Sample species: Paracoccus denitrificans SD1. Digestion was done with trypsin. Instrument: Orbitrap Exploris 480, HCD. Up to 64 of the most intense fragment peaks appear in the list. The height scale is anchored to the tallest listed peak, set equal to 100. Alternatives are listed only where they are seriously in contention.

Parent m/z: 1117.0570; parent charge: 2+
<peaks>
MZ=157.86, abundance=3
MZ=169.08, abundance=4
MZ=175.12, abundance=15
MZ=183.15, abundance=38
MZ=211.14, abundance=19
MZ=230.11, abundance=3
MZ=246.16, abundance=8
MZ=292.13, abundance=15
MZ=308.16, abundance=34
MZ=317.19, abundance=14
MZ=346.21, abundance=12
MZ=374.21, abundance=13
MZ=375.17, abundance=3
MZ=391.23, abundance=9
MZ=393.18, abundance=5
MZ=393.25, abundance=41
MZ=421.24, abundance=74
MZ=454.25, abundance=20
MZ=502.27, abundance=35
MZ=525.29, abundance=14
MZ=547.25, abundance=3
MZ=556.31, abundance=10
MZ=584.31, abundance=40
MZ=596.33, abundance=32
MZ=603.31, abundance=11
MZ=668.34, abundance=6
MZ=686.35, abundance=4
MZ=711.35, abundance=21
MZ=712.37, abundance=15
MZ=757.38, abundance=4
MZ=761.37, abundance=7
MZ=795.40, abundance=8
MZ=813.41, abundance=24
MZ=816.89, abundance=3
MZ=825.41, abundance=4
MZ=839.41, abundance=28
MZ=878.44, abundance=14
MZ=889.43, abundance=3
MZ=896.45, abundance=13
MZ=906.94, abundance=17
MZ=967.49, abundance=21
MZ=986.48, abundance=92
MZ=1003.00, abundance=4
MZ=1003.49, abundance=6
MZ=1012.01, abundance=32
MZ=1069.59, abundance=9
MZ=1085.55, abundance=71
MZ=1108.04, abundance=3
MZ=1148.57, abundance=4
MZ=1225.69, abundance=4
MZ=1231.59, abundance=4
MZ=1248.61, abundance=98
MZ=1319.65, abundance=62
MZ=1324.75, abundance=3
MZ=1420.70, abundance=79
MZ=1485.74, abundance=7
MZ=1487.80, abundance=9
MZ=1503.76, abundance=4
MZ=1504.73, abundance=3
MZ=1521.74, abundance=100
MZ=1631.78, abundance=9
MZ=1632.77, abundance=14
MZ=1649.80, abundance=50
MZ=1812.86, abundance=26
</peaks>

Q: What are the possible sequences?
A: (pyro)-QVPIYQTTAYVFQDAAHAAR
Reliability: confident
Alternatives: none found

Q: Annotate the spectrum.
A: 175.12 is y1 | 183.15 is internal PI-CO | 211.14 is internal PI | 230.11 is internal QT | 246.16 is y2 | 292.13 is internal YQ | 308.16 is b3 | 317.19 is y3 | 374.21 is internal PIY | 375.17 is internal YQT-H2O | 393.18 is internal YQT | 393.25 is a4 | 421.24 is b4 | 454.25 is y4 | 502.27 is internal PIYQ | 525.29 is y5 | 556.31 is a5 | 584.31 is b5 | 596.33 is y6 | 603.31 is internal PIYQT | 711.35 is y7 | 712.37 is b6 | 761.37 is y14^2 | 795.40 is b7-H2O | 813.41 is b7 | 816.89 is y15-NH3^2 | 825.41 is y15^2 | 839.41 is y8 | 896.45 is b8-H2O | 906.94 is y16^2 | 967.49 is b9-H2O | 986.48 is y9 | 1003.00 is y18-H2O^2 | 1003.49 is y18-NH3^2 | 1012.01 is y18^2 | 1085.55 is y10 | 1148.57 is b10 | 1231.59 is y11-NH3 | 1248.61 is y11 | 1319.65 is y12 | 1420.70 is y13 | 1521.74 is y14 | 1631.78 is y15-H2O | 1632.77 is y15-NH3 | 1649.80 is y15 | 1812.86 is y16

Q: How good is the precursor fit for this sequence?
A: That is an error of +1.4 ppm, since the calculated m/z is 1117.0555.

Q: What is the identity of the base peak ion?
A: m/z: 1521.74 | Ion: y14 | Description: the last 14 residues (TTAYVFQDAAHAAR), charge 1+

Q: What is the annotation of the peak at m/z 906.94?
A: The annotation at m/z 906.94 is y16^2, which stands for the last 16 residues (YQTTAYVFQDAAHAAR), charge 2+.